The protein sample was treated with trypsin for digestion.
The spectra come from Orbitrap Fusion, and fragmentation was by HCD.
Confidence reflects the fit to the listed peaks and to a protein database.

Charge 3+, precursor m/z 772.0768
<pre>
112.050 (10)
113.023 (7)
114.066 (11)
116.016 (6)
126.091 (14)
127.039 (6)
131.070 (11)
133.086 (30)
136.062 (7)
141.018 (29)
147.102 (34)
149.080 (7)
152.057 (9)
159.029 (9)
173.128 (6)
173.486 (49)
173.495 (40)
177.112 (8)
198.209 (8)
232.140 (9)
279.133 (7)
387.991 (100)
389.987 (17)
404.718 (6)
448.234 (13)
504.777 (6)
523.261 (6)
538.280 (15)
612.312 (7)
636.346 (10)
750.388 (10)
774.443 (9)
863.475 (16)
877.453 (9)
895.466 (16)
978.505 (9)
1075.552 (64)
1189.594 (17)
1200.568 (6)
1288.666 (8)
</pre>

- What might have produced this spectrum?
  QNQQLTLSIVNPDLNLYQGR (almost certain)

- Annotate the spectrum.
  y2 = 232.140 | y4 = 523.261 | y5 = 636.346 | y6 = 750.388 | y7 = 863.475 | y8 = 978.505 | y9 = 1075.552 | y9^2 = 538.280 | y10 = 1189.594 | y11 = 1288.666 | b5 = 612.312 | b8-H2O = 895.466

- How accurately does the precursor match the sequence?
  Against the calculated m/z of 772.0765, the error is +0.4 ppm.